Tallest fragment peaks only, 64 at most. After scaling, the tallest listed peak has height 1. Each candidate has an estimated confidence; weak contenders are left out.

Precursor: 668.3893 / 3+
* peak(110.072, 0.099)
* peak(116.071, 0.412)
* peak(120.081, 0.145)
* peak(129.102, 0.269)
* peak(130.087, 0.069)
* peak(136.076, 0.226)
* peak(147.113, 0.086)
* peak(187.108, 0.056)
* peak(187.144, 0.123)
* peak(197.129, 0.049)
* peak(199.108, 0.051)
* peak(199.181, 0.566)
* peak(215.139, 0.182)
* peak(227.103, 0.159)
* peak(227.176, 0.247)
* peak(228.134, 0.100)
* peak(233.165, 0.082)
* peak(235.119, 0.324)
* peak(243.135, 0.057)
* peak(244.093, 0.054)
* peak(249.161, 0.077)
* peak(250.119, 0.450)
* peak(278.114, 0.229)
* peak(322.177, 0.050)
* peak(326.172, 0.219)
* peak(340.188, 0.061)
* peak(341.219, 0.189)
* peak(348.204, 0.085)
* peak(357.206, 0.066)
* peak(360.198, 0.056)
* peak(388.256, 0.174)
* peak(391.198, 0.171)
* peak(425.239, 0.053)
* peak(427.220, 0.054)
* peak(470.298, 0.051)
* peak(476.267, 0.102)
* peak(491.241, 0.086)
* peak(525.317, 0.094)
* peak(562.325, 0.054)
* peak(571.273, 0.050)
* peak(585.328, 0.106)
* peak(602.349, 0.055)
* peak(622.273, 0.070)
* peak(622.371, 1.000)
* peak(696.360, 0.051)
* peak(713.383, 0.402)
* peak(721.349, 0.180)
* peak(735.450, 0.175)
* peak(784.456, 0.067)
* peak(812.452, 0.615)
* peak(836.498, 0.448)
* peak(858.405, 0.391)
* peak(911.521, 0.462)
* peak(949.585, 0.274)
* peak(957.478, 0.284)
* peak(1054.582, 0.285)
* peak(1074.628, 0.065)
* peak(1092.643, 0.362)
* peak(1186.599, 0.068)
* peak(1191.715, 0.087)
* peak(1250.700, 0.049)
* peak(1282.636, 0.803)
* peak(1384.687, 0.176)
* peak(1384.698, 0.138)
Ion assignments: 110.072: Imm-H; 129.102: y1-H2O; 130.087: y1-NH3; 147.113: y1; 187.144: LT-CO internal; 197.129: LT-H2O internal; 215.139: LT internal; 228.134: QV internal; 235.119: PH internal; 243.135: VE(me) internal; 244.093: DQ internal; 340.188: b3-NH3; 348.204: LPH internal; 388.256: y3; 470.298: b4; 525.317: y4; 585.328: b5; 622.371: y5; 696.360: b6-NH3; 713.383: b6; 735.450: y6; 784.456: a7; 812.452: b7; 836.498: y7; 911.521: b8; 949.585: y8; 1054.582: b9; 1074.628: y9-H2O; 1092.643: y9; 1191.715: y10; 1250.700: b11-H2O
Assignment: KLDLDQVVE(me)LTLPHLQK - probable, 90%
Elemental formula: C91H155N23O27
Theoretical neutral mass: 2002.1463 Da
Precursor error: -0.1 ppm
Intensity explained: 51%
Bonds covered: 12 of 16
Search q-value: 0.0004
Protein match: Glutamate--tRNA ligase (gltX, P22250)
Residues: 331-347
Measured neutral mass: 2002.146 Da
Residues the ladder does not order: K1-L4, L15-Q16

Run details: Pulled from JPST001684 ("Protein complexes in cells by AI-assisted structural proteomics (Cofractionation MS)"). This sample is of Bacillus subtilis subsp. subtilis str. 168 origin. For digestion, trypsin was used. Instrument used: Q Exactive.